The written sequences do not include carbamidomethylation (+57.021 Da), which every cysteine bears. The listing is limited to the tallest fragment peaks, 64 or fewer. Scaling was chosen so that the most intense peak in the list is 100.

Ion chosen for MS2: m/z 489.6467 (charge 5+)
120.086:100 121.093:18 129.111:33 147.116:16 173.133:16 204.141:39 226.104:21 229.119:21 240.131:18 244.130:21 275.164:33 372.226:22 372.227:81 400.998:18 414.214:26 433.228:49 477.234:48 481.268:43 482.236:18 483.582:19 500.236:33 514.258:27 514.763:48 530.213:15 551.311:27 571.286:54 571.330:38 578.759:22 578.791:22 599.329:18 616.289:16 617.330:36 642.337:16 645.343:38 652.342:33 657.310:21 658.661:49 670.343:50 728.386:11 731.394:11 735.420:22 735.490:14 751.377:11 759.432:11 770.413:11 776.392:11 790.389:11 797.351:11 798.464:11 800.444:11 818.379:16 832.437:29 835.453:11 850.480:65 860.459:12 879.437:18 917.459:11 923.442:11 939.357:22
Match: ERDVAVKDNEFIYHEQVPAGK
Certainty: 99%
Could also be: none
Mods: none
Calculated monoisotopic mass: 2443.2132 Da
Precursor error: -6.6 ppm
Cleavages seen: 16 of 20
Measured neutral mass: 2443.197 Da
Residues whose order the peaks leave open: E1-V4, D8-N9
Fragment ions:
m/z 129.111: immonium R
m/z 147.116: y1
m/z 204.141: y2
m/z 275.164: y3
m/z 372.226: y4
m/z 414.214: internal IYH
m/z 433.228: y8(2+)
m/z 482.236: b4-H2O
m/z 500.236: b4
m/z 514.258: b9(2+)
m/z 514.763: y9(2+)
m/z 571.286: b5
m/z 578.791: b10(2+)
m/z 599.329: y6
m/z 652.342: b11(2+)
m/z 658.661: b16(3+)
m/z 670.343: b6
m/z 728.386: y7
m/z 790.389: b13(2+)
m/z 798.464: b7
m/z 879.437: y15-NH3(2+)
m/z 923.442: b15(2+)

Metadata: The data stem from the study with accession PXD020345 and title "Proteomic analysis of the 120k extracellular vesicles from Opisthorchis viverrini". The sample was prepared from Opisthorchis viverrini. The sample: material: 120k extracellular vesicles from adult worm excretory/secretory products; medium: RPMI 1640 with 1% glucose; extract: intravesicular cargo proteins (sonication release); fraction: gel slice 2. Digestion enzyme: trypsin. Instrument for these spectra: TripleTOF 6600.